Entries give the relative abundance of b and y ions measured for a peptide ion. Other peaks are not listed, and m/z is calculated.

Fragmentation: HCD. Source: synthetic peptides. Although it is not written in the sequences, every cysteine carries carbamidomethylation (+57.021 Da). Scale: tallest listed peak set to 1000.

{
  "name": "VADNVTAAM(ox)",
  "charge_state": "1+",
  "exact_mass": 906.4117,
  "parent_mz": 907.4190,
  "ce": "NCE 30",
  "mz": [237.090, 400.183, 409.175, 499.251, 166.053, 308.127, 600.299, 742.373, 671.336, 286.140, 171.113],
  "intensity": [1000, 1000, 850, 640, 470, 340, 290, 270, 240, 190, 90],
  "ann": ["y2", "b4", "y4", "b5", "y1", "y3", "b6", "b8", "b7", "b3", "b2"]
}

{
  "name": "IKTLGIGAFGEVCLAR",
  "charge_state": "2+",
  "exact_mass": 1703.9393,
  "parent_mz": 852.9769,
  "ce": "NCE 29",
  "mz": [1079.530, 1249.636, 1463.767, 951.472, 1192.614, 242.186, 1362.720, 796.435, 626.424, 804.403, 1022.509, 175.119, 343.234, 754.482, 513.340, 456.318],
  "intensity": [1000, 560, 510, 260, 260, 250, 250, 220, 200, 200, 180, 90, 90, 70, 60, 50],
  "ann": ["y10", "y12", "y14", "y8", "y11", "b2", "y13", "y15^2", "b6", "y7", "y9", "y1", "b3", "b8", "b5", "b4"]
}

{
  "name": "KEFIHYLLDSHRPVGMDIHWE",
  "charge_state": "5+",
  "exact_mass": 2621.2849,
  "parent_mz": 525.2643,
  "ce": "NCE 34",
  "mz": [488.566, 334.140, 699.310, 471.199, 680.344, 598.321, 148.060, 655.356, 328.182, 584.283, 580.311, 409.713, 620.301, 1020.012, 466.255, 818.420, 513.940, 688.830, 789.860, 846.402, 258.145, 459.556, 579.314, 732.346, 405.213, 522.797, 387.210, 602.298, 770.407, 656.653, 692.356, 702.339, 887.372, 546.291, 830.350, 896.978, 1109.547, 350.158, 415.679, 526.909, 902.944, 931.504, 1159.615],
  "intensity": [1000, 783, 696, 652, 630, 587, 478, 457, 435, 413, 391, 370, 370, 348, 304, 239, 174, 174, 174, 174, 152, 152, 152, 152, 130, 130, 109, 109, 109, 87, 87, 87, 87, 65, 65, 65, 65, 43, 43, 43, 43, 43, 43],
  "ann": ["y12^3", "y2", "y5", "y3", "b17^3", "b15^3", "y1", "b5", "b5^2", "y4", "b9^2", "b6^2", "y10^2", "b17^2", "b7^2", "b6", "b12^3", "y11^2", "y13^2", "y14^2", "b2", "y11^3", "b14^3", "y12^2", "b3", "b8^2", "b9^3", "y15^3", "b12^2", "y16^3", "b11^2", "y17^3", "y7", "b13^3", "y6", "b15^2", "y18^2", "y5^2", "y6^2", "y13^3", "y15^2", "b7", "b9"]
}

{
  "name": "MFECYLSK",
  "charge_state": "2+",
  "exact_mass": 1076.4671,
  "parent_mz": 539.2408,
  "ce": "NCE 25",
  "mz": [799.365, 946.434, 279.116, 670.323, 473.721, 234.145, 408.159, 510.292, 347.229, 147.113, 400.186, 731.253, 844.337],
  "intensity": [1000, 650, 310, 220, 120, 110, 50, 50, 40, 30, 10, 10, 10],
  "ann": ["y6", "y7", "b2", "y5", "y7^2", "y2", "b3", "y4", "y3", "y1", "y6^2", "b5", "b6"]
}

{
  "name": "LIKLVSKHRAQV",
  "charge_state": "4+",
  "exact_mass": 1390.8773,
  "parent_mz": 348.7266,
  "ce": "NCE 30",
  "mz": [519.314, 583.362, 610.342, 413.238, 825.469, 462.772, 118.086, 473.283, 305.675, 738.437, 426.938, 227.175, 369.722, 389.244, 924.537, 355.270, 468.354],
  "intensity": [1000, 850, 840, 650, 570, 530, 290, 290, 280, 160, 150, 120, 120, 120, 120, 90, 70],
  "ann": ["y9^2", "y10^2", "y5", "y7^2", "y7", "y8^2", "y1", "y4", "y5^2", "y6", "y11^3", "b2", "y6^2", "y10^3", "y8", "b3", "b4"]
}

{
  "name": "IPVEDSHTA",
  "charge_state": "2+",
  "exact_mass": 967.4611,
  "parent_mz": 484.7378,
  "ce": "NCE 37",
  "mz": [659.263, 428.196, 758.332, 191.103, 855.384, 328.162, 415.194, 211.144, 530.221, 389.690, 554.282, 310.213],
  "intensity": [1000, 810, 800, 390, 390, 340, 310, 280, 250, 40, 30, 20],
  "ann": ["y6", "y8^2", "y7", "y2", "y8", "y3", "y4", "b2", "y5", "b7^2", "b5", "b3"]
}

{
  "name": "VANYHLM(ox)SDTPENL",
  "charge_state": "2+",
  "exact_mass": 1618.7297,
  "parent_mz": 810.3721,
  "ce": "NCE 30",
  "mz": [1148.504, 472.240, 246.145, 1047.456, 845.397, 1374.599, 698.362, 585.278, 574.756, 932.429, 171.113, 285.156, 573.288],
  "intensity": [1000, 960, 530, 430, 310, 290, 280, 260, 140, 110, 100, 90, 90],
  "ann": ["b10", "y4", "y2", "b9", "b7", "b12", "b6", "b5", "b10^2", "b8", "b2", "b3", "y5"]
}

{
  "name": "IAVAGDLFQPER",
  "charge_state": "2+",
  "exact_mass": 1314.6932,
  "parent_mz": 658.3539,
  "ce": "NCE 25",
  "mz": [1032.511, 961.474, 185.128, 401.214, 284.197, 676.341, 566.293, 1131.579, 529.273, 789.425, 904.452, 355.234, 527.282, 1202.616, 915.493, 640.366, 516.759, 175.119, 601.812, 787.435, 412.255, 481.241, 304.162],
  "intensity": [1000, 990, 770, 690, 560, 490, 380, 350, 310, 230, 210, 200, 120, 110, 100, 90, 70, 60, 60, 60, 30, 20, 10],
  "ann": ["y9", "y8", "b2", "y3", "b3", "y5", "y10^2", "y10", "y4", "y6", "y7", "b4", "b6", "y11", "b9", "b7", "y9^2", "y1", "y11^2", "b8", "b5", "y8^2", "y2"]
}

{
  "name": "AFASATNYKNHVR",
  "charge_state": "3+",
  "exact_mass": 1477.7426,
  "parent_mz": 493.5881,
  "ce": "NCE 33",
  "mz": [630.826, 595.307, 219.113, 516.273, 551.791, 175.119, 525.289, 653.384, 816.448, 930.490, 411.246, 465.749, 1031.538, 274.187, 704.360, 408.727, 290.150, 1102.575],
  "intensity": [1000, 518, 411, 268, 250, 232, 214, 179, 161, 143, 89, 89, 89, 71, 71, 54, 36, 36],
  "ann": ["y11^2", "y10^2", "b2", "y8^2", "y9^2", "y1", "y4", "y5", "y6", "y7", "y3", "y7^2", "y8", "y2", "y12^2", "y6^2", "b3", "y9"]
}